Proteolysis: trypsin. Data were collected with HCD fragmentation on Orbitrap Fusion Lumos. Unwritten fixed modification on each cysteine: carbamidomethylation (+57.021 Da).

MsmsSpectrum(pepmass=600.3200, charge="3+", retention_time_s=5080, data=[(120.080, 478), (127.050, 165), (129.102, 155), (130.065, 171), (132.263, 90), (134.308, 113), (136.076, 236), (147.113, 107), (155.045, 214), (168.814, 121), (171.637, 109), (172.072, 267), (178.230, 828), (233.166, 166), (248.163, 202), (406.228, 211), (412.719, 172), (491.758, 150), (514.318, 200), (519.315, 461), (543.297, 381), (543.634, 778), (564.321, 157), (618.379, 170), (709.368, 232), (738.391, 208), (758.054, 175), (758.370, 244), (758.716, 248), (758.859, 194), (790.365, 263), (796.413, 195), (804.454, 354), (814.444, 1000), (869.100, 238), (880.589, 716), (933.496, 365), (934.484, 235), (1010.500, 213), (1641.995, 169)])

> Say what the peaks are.
120.080 -> immonium F, 129.102 -> y1-H2O, 147.113 -> y1, 155.045 -> b2-NH3, 172.072 -> b2, 248.163 -> y2, 406.228 -> y4, 519.315 -> y5, 543.297 -> y15³⁺, 618.379 -> y6, 709.368 -> y13²⁺, 804.454 -> y8, 814.444 -> y15²⁺, 933.496 -> y9

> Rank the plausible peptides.
GNPLSHFLEGEVLSATK
Posterior probability: 0.99